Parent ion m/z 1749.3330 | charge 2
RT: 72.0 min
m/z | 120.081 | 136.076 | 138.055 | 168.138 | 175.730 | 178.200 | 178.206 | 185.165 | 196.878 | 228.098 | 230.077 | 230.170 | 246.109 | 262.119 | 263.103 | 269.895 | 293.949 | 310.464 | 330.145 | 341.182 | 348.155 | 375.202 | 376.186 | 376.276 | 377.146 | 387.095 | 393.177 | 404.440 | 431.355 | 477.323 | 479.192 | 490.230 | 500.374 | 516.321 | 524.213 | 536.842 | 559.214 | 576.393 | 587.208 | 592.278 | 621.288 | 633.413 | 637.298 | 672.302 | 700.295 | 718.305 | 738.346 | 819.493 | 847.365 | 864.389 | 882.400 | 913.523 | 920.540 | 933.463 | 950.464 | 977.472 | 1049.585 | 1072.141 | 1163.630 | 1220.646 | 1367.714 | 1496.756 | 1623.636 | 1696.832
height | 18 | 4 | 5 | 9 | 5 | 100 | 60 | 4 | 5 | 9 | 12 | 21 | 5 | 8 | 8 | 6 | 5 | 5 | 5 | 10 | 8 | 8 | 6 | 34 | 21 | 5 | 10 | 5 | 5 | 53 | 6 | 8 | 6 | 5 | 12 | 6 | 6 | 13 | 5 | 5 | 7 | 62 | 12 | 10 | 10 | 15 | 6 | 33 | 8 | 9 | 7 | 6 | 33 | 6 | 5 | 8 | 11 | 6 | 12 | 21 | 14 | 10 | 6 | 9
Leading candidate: SGTIFDNFLITNDEAYAEEFGNETWGVTK[TMT6plex]
Estimated confidence: secure
Chemical formula: C155[13C]4H230N35[15N]O53
Precursor mass error: +0.0 ppm
Cleavages seen: 15 of 28
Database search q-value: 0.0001
Taxon: Mus musculus
Residues the ladder does not order: S1-T3, I4-D6, N7-F8, L9-Y16, A17-E18
Assignments: F immonium at 120.081 | Y immonium at 136.076 | b3-H2O at 228.098 | int(DN) at 230.077 | cleaved tag at 230.170 | b3 at 246.109 | int(NF) at 262.119 | int(FD) at 263.103 | b4-H2O at 341.182 | int(NFL) at 375.202 | int(IFD) at 376.186 | y1 at 376.276 | int(FDN) at 377.146 | y2 at 477.323 | int(IFDN) at 490.230 | int(FDNF) at 524.213 | y3 at 576.393 | b6 at 621.288 | y4 at 633.413 | b7-NH3 at 718.305 | y5 at 819.493 | b8-H2O at 864.389 | b8 at 882.400 | y6 at 920.540 | b9-H2O at 977.472 | y7 at 1049.585 | y8 at 1163.630 | y9 at 1220.646 | y10 at 1367.714 | y11 at 1496.756 | y13 at 1696.832

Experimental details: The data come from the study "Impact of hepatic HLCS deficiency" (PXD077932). Sample organism: Mus musculus. Experimental condition: run type: fraction series; material: liver; genotype: Hlcs floxed; time: 24 h fasted; tmt mix: eGFP-injected control and iCre-injected Hlcs liver knockout; fraction: 1. Cleavage enzyme: trypsin. Acquired on Orbitrap Fusion Lumos with HCD.